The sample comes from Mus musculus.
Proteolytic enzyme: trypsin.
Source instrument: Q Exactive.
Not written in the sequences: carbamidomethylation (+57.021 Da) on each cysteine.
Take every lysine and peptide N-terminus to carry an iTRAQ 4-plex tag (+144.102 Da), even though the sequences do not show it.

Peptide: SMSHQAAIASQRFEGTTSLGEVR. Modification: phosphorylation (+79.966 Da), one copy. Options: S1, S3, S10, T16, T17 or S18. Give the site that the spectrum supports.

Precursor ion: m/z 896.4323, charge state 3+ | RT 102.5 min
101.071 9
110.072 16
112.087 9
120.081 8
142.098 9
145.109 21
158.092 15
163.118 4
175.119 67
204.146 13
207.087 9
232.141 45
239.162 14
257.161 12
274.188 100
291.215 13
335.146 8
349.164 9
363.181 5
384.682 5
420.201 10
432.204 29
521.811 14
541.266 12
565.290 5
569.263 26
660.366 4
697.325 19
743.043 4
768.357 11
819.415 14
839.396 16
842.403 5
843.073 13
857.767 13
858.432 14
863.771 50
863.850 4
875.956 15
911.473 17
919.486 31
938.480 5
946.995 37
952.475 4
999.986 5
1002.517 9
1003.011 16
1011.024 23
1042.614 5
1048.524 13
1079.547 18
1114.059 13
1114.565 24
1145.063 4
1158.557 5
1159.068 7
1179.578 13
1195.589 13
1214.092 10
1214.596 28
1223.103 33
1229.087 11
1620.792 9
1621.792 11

b1 at 232.141 and b2 at 363.181 can be explained by S3 but not by S1. Compatible with y18++ at 946.995, y19++ at 1011.024 and y20++ at 1079.547: S3. Not compatible: S10. When tested against y9 at 919.486, y18++ at 946.995 and y19++ at 1011.024, the placement at S3 holds and the placement at T16 does not. S3 bears the modification, and the peptide is SMS[Phospho]HQAAIASQRFEGTTSLGEVR.

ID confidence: confident, 99%
What each peak is:
  101.071 imm. Q
  110.072 imm. H
  112.087 imm. R-NH3
  120.081 imm. F
  145.109 whole tag
  158.092 y1-NH3
  175.119 y1
  204.146 a1
  232.141 b1
  257.161 y2-NH3
  274.188 y2
  349.164 b5-H3PO4++
  363.181 b2
  384.682 b6-H3PO4++
  420.201 b7-H3PO4++
  432.204 b3-H3PO4
  569.263 b4-H3PO4
  660.366 y6
  697.325 b5-H3PO4
  768.357 b6-H3PO4
  819.415 y15++
  839.396 b7-H3PO4
  863.771 prec-H3PO4+++
  875.956 y16++
  911.473 y17++
  919.486 y9
  938.480 y18-NH3++
  946.995 y18++
  952.475 b8-H3PO4
  1002.517 y19-NH3++
  1003.011 y19-NH3++ isotope
  1011.024 y19++
  1048.524 y10
  1079.547 y20++
  1114.059 y21-H3PO4++
  1114.565 y21-H3PO4++ isotope
  1158.557 b21-H3PO4++
  1159.068 b21-H3PO4++ isotope
  1179.578 y22-H3PO4++
  1195.589 y11
  1620.792 y15-NH3
  1621.792 y15-NH3 isotope